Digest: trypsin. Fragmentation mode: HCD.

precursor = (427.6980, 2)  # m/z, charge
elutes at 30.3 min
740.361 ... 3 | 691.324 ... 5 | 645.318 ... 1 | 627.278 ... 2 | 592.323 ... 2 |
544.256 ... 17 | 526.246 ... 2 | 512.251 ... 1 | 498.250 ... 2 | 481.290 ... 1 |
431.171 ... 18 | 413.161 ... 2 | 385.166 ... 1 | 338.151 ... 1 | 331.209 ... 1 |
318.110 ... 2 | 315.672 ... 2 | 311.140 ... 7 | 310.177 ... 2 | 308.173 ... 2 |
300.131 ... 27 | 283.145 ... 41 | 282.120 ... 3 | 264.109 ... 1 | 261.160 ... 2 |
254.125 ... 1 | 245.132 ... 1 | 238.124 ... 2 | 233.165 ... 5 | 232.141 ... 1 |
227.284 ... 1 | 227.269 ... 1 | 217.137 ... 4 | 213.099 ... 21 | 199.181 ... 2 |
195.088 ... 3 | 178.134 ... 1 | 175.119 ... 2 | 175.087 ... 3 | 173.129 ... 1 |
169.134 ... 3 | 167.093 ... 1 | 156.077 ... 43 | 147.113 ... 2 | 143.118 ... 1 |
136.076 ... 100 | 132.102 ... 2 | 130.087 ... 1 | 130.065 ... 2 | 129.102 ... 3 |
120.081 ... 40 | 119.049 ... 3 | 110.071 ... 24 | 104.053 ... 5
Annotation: 156.077 is y1+, 213.099 is y2+, 300.131 is y3+, 431.171 is y4+, 544.256 is y5+, 691.324 is y6+, 311.140 is b2+, 195.088 is y2-H2O+, 282.120 is y3-H2O+, 413.161 is y4-H2O+, 526.246 is y5-H2O+, 283.145 is a2+, 217.137 is LM-CO internal, 233.165 is FL-CO internal, 245.132 is LM internal, 261.160 is FL internal, 104.053 is immonium M, 110.071 is immonium H, 120.081 is immonium F, 136.076 is immonium Y
Suggested sequence: YFLMSGH
ID confidence: 0.99
Other possibilities: -
Mods: none; Molecular formula: C40H55N9O10S; Precursor mass error: +2.6 ppm; Bond coverage: 6 of 6; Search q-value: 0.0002; Cleavage: one end was not made by the enzyme; Order not shown by the fragments: none